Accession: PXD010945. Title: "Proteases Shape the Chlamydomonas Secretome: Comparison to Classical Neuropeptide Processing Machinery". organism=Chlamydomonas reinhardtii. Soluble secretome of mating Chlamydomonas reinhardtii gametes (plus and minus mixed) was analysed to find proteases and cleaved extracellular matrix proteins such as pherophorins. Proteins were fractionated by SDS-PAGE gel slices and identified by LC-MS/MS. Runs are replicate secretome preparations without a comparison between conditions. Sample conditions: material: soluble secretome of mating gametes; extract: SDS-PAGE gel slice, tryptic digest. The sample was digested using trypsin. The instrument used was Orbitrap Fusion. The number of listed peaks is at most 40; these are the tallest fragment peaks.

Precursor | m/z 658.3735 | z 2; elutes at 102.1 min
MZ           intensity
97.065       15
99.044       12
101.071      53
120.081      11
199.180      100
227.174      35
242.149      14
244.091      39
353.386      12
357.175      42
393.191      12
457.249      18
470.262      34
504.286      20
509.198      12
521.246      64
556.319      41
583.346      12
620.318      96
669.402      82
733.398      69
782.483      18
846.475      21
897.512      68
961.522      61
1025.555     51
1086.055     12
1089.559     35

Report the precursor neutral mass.
1314.732 Da; that is (m/z − 1.00728) times 2.

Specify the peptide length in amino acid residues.
A total of 11 residues.

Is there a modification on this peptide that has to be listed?
Yes, it bears oxidation on M10.

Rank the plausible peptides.
LLQDLLVQAM[+15.9949]R - confident

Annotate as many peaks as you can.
{"y3": 393.191, "y4": 521.246, "y5": 620.318, "y6": 733.398, "y7": 846.475, "y8": 961.522, "y9": 1089.559, "b2": 227.174, "b4": 470.262, "b5": 583.346, "y4-CH4SO": 457.249, "y5-CH4SO": 556.319, "y6-CH4SO": 669.402, "y7-CH4SO": 782.483, "y8-CH4SO": 897.512, "a2": 199.180, "internal LQ": 242.149, "internal QD": 244.091, "internal LQD": 357.175, "Q immonium": 101.071}